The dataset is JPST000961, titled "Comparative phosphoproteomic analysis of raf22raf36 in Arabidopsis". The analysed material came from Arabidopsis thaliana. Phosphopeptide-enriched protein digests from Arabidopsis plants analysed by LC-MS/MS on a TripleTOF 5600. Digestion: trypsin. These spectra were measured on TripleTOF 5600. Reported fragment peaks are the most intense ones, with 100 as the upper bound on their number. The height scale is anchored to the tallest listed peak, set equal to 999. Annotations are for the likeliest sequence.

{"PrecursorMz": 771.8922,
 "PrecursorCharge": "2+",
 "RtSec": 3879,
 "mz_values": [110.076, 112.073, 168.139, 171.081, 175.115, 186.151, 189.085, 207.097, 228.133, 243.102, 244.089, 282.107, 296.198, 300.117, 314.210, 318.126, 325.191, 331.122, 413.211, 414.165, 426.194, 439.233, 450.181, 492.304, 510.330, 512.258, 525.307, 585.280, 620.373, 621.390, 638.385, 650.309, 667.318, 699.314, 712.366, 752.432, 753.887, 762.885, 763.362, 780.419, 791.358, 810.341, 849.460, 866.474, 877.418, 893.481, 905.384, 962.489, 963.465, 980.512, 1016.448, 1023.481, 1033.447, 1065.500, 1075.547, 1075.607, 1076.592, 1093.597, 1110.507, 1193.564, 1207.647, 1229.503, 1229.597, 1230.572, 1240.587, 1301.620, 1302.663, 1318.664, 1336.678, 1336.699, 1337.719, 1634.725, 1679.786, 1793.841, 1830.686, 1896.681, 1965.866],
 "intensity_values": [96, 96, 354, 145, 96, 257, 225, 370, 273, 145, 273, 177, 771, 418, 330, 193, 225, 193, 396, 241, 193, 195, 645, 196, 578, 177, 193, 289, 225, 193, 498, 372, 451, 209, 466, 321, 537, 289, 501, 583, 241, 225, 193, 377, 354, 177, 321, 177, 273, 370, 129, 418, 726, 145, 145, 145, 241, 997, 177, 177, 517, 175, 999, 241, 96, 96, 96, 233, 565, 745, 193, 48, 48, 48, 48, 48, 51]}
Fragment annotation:
  207.097 y2 +ST
  450.181 y4 +NE
  791.358 y7 +NNI
  905.384 y8 +N
  1033.447 y9 +Q
  1229.597 y11 +PV
  314.210 b3 +LSL
  510.330 b5 +PV
  638.385 b6 +Q
  752.432 b7 +N
  866.474 b8 +N
  980.512 b9 +N
  1093.597 b10 +I
  1207.647 b11 +N
  1336.678 b12 +E
  189.085 y2-H2O
  318.126 y3-H2O
  1016.448 y9-NH3
  296.198 b3-H2O
  620.373 b6-H2O
  849.460 b8-NH3
  962.489 b9-H2O
  1075.607 b10-H2O
  1076.592 b10-NH3
  1318.664 b12-H2O
  762.885 precursor-H2O 2+
  228.133 internal-VQ
  331.122 internal-NES
  667.318 internal-PVQNNN
Best match: LSLPVQNNNINEST
Est. probability: 0.99
Modified residues: none
Formula: C64H107N19O25
Monoisotopic mass: 1541.7686 Da
Mass error: +0.8 ppm
Bonds covered: 9 of 13
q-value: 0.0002